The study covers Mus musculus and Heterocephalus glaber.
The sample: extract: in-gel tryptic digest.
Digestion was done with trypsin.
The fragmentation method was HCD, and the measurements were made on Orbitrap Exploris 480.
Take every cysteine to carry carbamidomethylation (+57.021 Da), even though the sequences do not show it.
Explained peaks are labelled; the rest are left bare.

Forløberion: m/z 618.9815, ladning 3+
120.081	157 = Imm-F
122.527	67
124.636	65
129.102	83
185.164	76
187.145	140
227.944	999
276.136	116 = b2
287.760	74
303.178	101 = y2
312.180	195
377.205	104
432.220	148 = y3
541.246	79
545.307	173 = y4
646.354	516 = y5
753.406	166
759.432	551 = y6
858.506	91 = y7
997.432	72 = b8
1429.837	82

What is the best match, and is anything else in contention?
FQYTLDNDVLTLEQR, 99%

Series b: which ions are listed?
b2 and b8.

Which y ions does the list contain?
y2, y3, y4, y5, y6 and y7.

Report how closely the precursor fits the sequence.
The error is +3.6 ppm, given a calculated m/z of 618.9793.

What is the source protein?
Phytanoyl-CoA dioxygenase, peroxisomal (PHYH, A0A0P6JC20, Heterocephalus glaber), residues 43 to 57; number of other genes with the same peptide: 1.